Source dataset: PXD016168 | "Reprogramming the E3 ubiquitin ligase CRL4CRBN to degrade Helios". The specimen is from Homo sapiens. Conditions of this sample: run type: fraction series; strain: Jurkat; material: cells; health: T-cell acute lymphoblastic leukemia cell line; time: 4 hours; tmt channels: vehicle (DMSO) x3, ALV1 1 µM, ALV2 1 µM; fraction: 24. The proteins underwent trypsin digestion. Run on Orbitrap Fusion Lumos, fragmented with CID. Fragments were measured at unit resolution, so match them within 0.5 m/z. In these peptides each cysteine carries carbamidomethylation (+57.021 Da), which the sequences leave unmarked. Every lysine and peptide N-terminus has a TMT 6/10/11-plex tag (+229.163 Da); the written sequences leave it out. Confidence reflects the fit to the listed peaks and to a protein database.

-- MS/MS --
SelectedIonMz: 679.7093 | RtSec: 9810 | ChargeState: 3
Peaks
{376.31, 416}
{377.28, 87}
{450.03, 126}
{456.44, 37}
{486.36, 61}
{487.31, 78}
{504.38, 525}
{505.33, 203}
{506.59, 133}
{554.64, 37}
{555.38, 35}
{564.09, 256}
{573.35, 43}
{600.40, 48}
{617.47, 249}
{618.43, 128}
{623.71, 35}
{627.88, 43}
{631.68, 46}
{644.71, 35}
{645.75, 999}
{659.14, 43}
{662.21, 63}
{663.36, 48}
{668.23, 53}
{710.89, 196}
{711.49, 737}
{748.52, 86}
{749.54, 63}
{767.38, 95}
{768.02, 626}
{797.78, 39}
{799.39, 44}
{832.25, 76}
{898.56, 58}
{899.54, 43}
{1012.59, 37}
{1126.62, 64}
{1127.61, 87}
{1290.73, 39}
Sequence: QQSPEVLDYMLQK
Estimated probability: 0.99
Next best: none
Modified residues: only the fixed ones
Calculated monoisotopic mass: 2036.1018 Da
Mass error: +2.1 ppm
Matched intensity: 63%
Source protein: Protein PRR14L (PRR14L, Q5THK1)
Taxon: Homo sapiens
Measured neutral mass: 2036.106 Da
Annotation: y1 at 376.31, y2 at 504.38, y3 at 617.47, y4 at 748.52, y5²⁺ at 456.44, b3 at 573.35, b5 at 799.39, b6 at 898.56, b6²⁺ at 450.03, b7²⁺ at 506.59, b8 at 1126.62, b8²⁺ at 564.09, b9²⁺ at 645.75, b10²⁺ at 710.89, y2-NH3 at 487.31, y3-NH3 at 600.40, b11²⁺ or y11-H2O²⁺ at 767.38, y1 M+1 at 377.28, y2 M+1 at 505.33, y3 M+1 at 618.43